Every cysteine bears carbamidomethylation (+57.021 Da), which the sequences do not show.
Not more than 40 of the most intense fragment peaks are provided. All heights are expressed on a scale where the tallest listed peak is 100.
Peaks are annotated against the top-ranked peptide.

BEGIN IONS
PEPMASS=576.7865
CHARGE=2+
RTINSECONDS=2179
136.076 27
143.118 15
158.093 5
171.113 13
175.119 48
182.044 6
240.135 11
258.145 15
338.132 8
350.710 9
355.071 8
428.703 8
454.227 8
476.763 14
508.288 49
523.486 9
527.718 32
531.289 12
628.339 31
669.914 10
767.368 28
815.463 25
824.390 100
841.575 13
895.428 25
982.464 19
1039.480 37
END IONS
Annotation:
m/z 175.119: y1
m/z 508.288: y4
m/z 767.368: y7
m/z 824.390: y8
m/z 895.428: y9
m/z 982.464: y10
m/z 1039.480: y11
m/z 171.113: b2
m/z 258.145: b3
m/z 158.093: y1-NH3
m/z 240.135: b3-H2O
m/z 143.118: a2
m/z 136.076: immonium Y
Peptide: LGSAGGSDYGLR, almost certain
Formula: C48H77N15O18; Mass error: +1.2 ppm; Bonds covered: 7 of 11; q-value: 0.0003; Precursor neutral mass: 1151.558 Da; Residues whose order the peaks leave open: G6-D8, Y9-L11

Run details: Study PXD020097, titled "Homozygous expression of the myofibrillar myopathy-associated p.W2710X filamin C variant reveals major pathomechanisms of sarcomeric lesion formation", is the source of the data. This sample is of Mus musculus origin. Sample details: material: soleus muscle fiber sarcoplasm, laser-microdissected; extract: tryptic digest. enzyme=trypsin. The instrument used was Q Exactive.